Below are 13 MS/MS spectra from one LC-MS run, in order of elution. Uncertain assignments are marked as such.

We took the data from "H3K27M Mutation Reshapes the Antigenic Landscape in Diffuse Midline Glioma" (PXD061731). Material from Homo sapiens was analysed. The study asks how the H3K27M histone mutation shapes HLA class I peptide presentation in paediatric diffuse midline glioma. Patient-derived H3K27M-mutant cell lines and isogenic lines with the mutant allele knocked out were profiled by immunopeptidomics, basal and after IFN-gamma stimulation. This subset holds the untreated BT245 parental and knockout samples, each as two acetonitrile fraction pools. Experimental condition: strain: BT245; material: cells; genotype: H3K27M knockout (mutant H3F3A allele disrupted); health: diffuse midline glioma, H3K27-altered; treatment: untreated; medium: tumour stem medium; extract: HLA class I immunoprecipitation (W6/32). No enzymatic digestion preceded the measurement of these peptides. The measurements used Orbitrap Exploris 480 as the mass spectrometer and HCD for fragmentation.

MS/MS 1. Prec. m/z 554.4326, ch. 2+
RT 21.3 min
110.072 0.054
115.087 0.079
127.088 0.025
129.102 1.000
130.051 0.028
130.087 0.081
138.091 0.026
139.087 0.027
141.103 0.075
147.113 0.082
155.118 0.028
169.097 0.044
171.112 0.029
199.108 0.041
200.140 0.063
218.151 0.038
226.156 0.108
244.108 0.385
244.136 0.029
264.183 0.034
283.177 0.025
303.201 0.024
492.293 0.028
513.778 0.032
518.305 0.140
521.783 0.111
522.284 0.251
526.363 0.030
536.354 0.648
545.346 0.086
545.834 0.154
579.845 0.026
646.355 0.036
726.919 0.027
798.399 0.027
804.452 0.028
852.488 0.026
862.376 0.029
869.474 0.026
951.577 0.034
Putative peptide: no reliable match
Precursor neutral mass: 1106.851 Da

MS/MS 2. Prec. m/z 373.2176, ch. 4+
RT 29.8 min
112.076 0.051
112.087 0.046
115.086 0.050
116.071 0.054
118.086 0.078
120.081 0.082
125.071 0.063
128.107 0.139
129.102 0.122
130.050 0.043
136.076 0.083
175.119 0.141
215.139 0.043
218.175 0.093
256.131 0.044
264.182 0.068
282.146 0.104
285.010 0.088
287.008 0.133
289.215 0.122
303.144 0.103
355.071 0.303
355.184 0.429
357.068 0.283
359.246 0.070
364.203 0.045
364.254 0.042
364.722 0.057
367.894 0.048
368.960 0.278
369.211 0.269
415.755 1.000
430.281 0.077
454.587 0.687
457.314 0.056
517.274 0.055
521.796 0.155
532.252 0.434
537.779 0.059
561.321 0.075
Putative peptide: KYRPDLRMAAIR
Confidence in the match: very strong
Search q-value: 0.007
Precursor neutral mass: 1488.841 Da
Order not shown by the fragments: Y2-R3, P4-D5, L6-R7, A9-I11
Fragment ions: 175.119 -> y1+, 430.281 -> y4+, 561.321 -> y5+, 415.755 -> y7++, 521.796 -> y9++, 454.587 -> y11+++, 368.960 -> precursor-NH3++++, 532.252 -> int YRPD, 112.087 -> immonium R-NH3, 136.076 -> immonium Y, 369.211 -> precursor-NH3++++ 13C

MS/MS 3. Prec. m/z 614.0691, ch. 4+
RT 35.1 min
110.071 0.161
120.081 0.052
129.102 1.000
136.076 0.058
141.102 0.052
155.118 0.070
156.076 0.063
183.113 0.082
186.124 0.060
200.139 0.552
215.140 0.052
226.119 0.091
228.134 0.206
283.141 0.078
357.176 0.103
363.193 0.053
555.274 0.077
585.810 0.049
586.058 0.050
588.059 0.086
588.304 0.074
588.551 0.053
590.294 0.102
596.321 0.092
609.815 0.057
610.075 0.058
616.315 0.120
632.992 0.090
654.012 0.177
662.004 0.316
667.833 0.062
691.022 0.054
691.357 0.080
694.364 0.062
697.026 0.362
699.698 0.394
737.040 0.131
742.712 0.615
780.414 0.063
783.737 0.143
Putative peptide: no confident match
Precursor neutral mass: 2452.247 Da

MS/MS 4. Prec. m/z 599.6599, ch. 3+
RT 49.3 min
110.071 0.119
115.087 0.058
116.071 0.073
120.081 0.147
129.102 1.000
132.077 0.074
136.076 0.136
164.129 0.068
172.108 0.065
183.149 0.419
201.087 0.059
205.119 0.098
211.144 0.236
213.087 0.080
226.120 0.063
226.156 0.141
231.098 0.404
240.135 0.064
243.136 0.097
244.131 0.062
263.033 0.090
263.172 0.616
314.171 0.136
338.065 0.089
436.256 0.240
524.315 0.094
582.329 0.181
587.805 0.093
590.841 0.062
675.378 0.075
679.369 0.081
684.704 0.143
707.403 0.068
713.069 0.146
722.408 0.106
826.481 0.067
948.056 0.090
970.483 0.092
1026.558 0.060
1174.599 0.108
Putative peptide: PLLEAVPKTGDEKDVSV
Confidence in the match: moderate
Precursor neutral mass: 1795.958 Da
Fragment ions: 205.119 -> y2+, 1174.599 -> y11+, 587.805 -> y11++, 211.144 -> b2+, 524.315 -> b5+, 183.149 -> a2+

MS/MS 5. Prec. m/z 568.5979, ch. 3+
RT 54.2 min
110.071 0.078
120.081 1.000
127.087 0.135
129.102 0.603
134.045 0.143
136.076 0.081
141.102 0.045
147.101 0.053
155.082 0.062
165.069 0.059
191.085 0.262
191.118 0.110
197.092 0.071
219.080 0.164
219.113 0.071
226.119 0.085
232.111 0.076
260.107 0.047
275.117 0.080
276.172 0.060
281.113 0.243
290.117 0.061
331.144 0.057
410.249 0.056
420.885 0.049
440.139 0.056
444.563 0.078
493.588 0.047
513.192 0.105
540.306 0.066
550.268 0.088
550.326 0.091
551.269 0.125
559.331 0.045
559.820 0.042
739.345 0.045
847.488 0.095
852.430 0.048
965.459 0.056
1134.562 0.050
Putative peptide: M(ox)AADGDFKIKC(cam)VAFD
Confidence in the match: strong
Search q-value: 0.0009
Precursor neutral mass: 1702.772 Da
Order not shown by the fragments: M1-A2, D4-K8, K10-A13
Fragment ions: 134.045 -> y1+, 281.113 -> y2+, 739.345 -> y6+, 852.430 -> y7+, 219.080 -> b2+, 290.117 -> b3+, 155.082 -> b2-CH4SO+, 226.119 -> b3-CH4SO+, 513.192 -> b6-CH4SO+, 191.085 -> a2+, 191.118 -> int AF-CO, 219.113 -> int AF, 232.111 -> int C(cam)V-CO, 260.107 -> int C(cam)V, 276.172 -> int FK, 331.144 -> int C(cam)VA, 120.081 -> immonium F

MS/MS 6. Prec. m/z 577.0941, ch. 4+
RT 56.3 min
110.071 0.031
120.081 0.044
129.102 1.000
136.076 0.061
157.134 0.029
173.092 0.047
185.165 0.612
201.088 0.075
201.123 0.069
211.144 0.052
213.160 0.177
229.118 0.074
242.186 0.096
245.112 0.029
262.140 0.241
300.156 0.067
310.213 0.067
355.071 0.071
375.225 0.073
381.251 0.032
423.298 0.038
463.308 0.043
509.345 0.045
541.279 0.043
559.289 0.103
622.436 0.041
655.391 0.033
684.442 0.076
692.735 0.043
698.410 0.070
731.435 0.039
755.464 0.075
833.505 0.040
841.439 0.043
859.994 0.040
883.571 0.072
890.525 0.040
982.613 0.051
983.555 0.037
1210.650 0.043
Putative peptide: IVEALNGKEVAAQVKAPLVLKD
Confidence in the match: very strong
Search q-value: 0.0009
Precursor neutral mass: 2304.347 Da
Order not shown by the fragments: A4-L5, G7-Q13, L18-V19, K21-D22
Fragment ions: 262.140 -> y2+, 375.225 -> y3+, 684.442 -> y6+, 755.464 -> y7+, 883.571 -> y8+, 982.613 -> y9+, 833.505 -> y16++, 890.525 -> y17++, 655.391 -> y19+++, 698.410 -> y20+++, 731.435 -> y21+++, 213.160 -> b2+, 859.994 -> b17++, 245.112 -> y2-NH3+, 185.165 -> a2+, 173.092 -> int EA-CO, 201.088 -> int EA, 201.123 -> int VE-CO, 211.144 -> int PL, 229.118 -> int VE, 242.186 -> int LK, 300.156 -> int VEA, 310.213 -> int PLV, 381.251 -> int APLV, 423.298 -> int PLVL

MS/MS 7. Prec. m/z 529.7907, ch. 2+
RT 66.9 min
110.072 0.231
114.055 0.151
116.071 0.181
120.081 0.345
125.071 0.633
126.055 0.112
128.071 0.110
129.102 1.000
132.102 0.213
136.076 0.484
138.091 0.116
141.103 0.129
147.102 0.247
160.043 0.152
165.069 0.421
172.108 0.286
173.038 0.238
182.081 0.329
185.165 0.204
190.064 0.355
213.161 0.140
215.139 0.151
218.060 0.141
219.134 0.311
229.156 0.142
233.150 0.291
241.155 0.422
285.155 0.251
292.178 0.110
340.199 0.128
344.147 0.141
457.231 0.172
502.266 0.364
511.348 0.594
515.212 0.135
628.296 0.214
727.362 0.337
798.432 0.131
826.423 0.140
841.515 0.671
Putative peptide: none found
Precursor neutral mass: 1057.567 Da

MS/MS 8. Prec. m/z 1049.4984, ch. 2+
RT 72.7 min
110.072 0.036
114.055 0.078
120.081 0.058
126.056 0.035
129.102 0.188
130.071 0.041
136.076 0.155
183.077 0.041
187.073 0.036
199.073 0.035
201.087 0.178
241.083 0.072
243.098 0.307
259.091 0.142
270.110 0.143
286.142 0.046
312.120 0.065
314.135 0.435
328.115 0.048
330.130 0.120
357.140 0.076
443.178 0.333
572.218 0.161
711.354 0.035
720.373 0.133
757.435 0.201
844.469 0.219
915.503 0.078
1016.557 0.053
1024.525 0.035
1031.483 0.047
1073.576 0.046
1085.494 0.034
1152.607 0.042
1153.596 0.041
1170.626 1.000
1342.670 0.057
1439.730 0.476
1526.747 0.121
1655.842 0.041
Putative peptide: (ac)-AEAEESPGDPGTASPRPLFAG
Confidence in the match: very strong
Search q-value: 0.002
Precursor neutral mass: 2096.982 Da
Order not shown by the fragments: G8-D9, P15-G21
Fragment ions: 757.435 -> y7+, 844.469 -> y8+, 915.503 -> y9+, 1016.557 -> y10+, 1073.576 -> y11+, 1170.626 -> y12+, 1342.670 -> y14+, 1439.730 -> y15+, 720.373 -> y15++, 1526.747 -> y16+, 114.055 -> b1+, 243.098 -> b2+, 314.135 -> b3+, 443.178 -> b4+, 572.218 -> b5+, 1152.607 -> y12-H2O+, 1153.596 -> y12-NH3+, 711.354 -> y15-H2O++, 286.142 -> a3+, 183.077 -> int EA-H2O, 201.087 -> int EA, 241.083 -> int EE-H2O, 259.091 -> int EE, 270.110 -> int PGD, 312.120 -> int EAE-H2O, 330.130 -> int EAE, 357.140 -> int SPGD, 120.081 -> immonium F

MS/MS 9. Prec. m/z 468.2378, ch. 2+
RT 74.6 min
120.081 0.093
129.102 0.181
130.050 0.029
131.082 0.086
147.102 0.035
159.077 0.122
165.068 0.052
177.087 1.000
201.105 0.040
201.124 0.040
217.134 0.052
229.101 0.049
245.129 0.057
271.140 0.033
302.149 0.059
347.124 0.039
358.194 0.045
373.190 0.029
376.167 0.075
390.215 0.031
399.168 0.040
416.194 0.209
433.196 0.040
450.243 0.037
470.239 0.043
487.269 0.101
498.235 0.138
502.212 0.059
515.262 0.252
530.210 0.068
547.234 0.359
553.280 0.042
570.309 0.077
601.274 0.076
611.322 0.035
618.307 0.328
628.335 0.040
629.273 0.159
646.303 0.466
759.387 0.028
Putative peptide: MPFGNVISA
Confidence in the match: strong
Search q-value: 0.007
Precursor neutral mass: 934.461 Da
Order not shown by the fragments: M1-P2, S8-A9
Fragment ions: 177.087 -> y2+, 229.101 -> b2+, 376.167 -> b3+, 433.196 -> b4+, 547.234 -> b5+, 646.303 -> b6+, 759.387 -> b7+, 159.077 -> y2-H2O+, 530.210 -> b5-NH3+, 629.273 -> b6-NH3+, 201.105 -> a2+, 618.307 -> a6+, 201.124 -> int IS, 217.134 -> int PF-CO, 245.129 -> int PF, 271.140 -> int GNV, 302.149 -> int PFG, 416.194 -> int PFGN, 515.262 -> int PFGNV, 120.081 -> immonium F

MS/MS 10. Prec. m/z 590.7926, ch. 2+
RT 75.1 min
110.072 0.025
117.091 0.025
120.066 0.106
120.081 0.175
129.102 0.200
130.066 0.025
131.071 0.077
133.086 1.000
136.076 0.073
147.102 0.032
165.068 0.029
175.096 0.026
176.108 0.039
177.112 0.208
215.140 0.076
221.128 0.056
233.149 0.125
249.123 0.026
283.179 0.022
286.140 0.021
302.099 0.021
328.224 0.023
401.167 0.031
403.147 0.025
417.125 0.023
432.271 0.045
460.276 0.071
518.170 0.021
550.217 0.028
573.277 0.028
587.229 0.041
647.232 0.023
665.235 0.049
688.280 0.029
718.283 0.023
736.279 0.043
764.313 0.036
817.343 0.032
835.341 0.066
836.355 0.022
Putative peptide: FTDADDVAILT
Confidence in the match: very strong
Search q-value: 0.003
Precursor neutral mass: 1179.571 Da
Order not shown by the fragments: F1-T2, D3-D5
Fragment ions: 120.066 -> y1+, 233.149 -> y2+, 249.123 -> b2+, 550.217 -> b5+, 665.235 -> b6+, 764.313 -> b7+, 835.341 -> b8+, 215.140 -> y2-H2O+, 328.224 -> y3-H2O+, 647.232 -> b6-H2O+, 817.343 -> b8-H2O+, 221.128 -> a2+, 286.140 -> int DVA, 302.099 -> int DAD, 401.167 -> int ADDV, 403.147 -> int TDAD, 417.125 -> int DADD, 120.081 -> immonium F

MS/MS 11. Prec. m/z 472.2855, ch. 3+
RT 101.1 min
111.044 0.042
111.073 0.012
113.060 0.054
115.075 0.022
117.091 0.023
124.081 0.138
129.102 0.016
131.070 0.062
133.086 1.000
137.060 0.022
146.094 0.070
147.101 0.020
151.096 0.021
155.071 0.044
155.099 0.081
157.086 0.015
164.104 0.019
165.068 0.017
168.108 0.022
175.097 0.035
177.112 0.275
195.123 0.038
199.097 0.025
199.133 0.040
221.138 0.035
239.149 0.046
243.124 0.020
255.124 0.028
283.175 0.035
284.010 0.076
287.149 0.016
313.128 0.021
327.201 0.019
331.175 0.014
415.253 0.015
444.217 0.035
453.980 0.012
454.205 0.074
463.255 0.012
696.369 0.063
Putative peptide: unassigned
Precursor neutral mass: 1413.835 Da

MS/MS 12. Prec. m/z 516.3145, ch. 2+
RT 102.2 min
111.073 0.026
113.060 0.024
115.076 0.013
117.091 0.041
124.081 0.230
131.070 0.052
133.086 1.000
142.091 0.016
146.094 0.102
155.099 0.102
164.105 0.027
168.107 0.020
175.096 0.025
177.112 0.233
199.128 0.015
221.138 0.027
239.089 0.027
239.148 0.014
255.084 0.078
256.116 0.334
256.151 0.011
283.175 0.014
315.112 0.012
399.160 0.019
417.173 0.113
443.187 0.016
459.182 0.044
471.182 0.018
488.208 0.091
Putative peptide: unassigned
Precursor neutral mass: 1030.614 Da

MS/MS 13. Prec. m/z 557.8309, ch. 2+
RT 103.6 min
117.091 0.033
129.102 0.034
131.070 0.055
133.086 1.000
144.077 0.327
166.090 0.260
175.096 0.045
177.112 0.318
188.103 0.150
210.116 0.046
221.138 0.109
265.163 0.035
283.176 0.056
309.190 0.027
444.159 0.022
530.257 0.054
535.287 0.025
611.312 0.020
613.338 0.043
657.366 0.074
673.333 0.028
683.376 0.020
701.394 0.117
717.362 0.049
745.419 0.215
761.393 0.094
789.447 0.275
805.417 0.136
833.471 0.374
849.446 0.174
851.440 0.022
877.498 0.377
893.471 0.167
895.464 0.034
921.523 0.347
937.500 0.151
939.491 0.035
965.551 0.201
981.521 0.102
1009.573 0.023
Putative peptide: no reliable match
Precursor neutral mass: 1113.647 Da